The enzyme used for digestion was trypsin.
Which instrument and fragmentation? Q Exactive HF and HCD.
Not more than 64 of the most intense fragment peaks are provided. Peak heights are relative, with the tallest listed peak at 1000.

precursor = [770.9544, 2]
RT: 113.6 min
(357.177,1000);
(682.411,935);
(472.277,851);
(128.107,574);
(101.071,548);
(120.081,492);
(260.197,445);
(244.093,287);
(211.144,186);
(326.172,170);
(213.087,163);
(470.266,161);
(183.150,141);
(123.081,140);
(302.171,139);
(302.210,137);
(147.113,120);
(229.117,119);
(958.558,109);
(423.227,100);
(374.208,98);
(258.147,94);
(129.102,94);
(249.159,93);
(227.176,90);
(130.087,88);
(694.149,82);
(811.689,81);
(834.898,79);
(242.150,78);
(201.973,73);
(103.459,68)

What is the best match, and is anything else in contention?
LDQLIYIPLPDLK
Estimated probability: 0.99
Next best: none close

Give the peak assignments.
imm Q 101.071, y1-H2O 129.102, y1-NH3 130.087, y1 147.113, internal-IP-CO 183.150, internal-IP 211.144, internal-PD 213.087, internal-LI 227.176, b2 229.117, internal-QL 242.150, internal-DQ 244.093, y2 260.197, internal-LPD 326.172, b3 357.177, internal-YIP 374.208, internal-PLPD 423.227, b4 470.266, y4 472.277, y6 682.411, y8 958.558

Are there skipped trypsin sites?
Count: 0.

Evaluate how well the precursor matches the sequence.
Error +2.0 ppm vs. calculated m/z 770.9529.